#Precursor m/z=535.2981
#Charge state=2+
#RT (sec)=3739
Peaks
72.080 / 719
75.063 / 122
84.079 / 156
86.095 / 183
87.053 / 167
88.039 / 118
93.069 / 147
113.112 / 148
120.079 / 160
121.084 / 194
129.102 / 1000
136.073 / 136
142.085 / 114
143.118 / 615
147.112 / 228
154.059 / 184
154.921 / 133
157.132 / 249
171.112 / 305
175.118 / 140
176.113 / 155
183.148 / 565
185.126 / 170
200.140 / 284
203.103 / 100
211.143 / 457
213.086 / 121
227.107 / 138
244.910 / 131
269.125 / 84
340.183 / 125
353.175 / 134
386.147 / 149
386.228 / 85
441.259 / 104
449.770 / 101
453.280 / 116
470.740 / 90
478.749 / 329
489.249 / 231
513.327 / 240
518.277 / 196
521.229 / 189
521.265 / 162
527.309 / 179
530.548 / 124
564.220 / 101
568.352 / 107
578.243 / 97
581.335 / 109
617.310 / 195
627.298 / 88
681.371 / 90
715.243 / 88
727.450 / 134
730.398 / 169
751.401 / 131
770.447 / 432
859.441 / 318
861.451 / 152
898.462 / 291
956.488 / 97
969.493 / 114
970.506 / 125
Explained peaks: nothing assigned
Top candidate: none found
Measured neutral mass: 1068.582 Da

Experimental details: Derived from Haloferax mediterranei ATCC 33500. Sample details: strain: R-4 (ATCC 33500); material: membrane fraction (detergent micelles); genotype: wild type; treatment: anaerobic with 50 mM nitrate (denitrifying); time: 6 days anaerobic incubation; medium: 20% salt water with 0.5% yeast extract; extract: Triton X-100 solubilised membrane proteins; method: reversed-phase peptide LC, positive ESI QTOF, Auto MS/MS. Digestion enzyme: trypsin. How were the ions fragmented? By CID.